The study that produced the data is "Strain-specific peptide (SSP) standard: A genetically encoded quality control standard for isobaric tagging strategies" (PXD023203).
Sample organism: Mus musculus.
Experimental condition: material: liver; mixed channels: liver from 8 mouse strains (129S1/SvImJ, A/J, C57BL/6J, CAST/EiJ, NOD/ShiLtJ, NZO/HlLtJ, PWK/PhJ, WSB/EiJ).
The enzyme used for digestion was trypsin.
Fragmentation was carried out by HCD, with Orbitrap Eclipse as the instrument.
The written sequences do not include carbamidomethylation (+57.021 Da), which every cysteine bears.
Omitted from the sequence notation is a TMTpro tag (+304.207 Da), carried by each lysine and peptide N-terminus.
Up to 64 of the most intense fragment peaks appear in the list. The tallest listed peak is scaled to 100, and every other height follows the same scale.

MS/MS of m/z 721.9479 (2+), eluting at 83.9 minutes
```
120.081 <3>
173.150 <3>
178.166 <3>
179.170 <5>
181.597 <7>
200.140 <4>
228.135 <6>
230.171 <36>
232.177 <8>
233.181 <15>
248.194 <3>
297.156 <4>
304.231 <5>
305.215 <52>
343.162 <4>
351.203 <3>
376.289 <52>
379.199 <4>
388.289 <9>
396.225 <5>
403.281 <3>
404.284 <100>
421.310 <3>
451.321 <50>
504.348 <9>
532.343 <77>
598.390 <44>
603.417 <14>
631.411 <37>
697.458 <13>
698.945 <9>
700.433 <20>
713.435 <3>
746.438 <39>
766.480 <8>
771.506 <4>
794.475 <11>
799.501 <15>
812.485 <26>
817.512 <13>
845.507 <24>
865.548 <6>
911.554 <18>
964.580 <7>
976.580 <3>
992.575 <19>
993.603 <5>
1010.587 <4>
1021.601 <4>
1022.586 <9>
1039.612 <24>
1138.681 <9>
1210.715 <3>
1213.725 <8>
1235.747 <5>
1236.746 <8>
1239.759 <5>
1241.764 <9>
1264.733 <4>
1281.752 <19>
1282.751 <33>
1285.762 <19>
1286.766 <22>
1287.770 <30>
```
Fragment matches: 451.321 (y_1), 598.390 (y_2), 697.458 (y_3), 812.485 (y_4), 911.554 (y_5), 1039.612 (y_6), 404.284 (b_1), 532.343 (b_2), 631.411 (b_3), 746.438 (b_4), 845.507 (b_5), 992.575 (b_6), 794.475 (y_4-18), 1021.601 (y_6-18), 1022.586 (y_6-17), 376.289 (a_1), 504.348 (a_2), 603.417 (a_3), 817.512 (a_5), 964.580 (a_6), 713.435 (precursor-17^2+), 200.140 (internal-QV-28), 228.135 (internal-QV), 343.162 (internal-QVS[Formyl]), 120.081 (imm. F), 305.215 (tag ion)
First choice: VQVS[Formyl]VFK
P(correct): 0.90
Modified residues: formylation on S4
Chemical formula: C55[13C]14H113N11[15N]4O17
Matched intensity: 65%
Cleavages seen: 6 of 6
Source protein: Argininosuccinate synthase (Ass1, P16460)
Protein's organism: Mus musculus
Precursor neutral mass: 1441.881 Da
Order taken from the database: none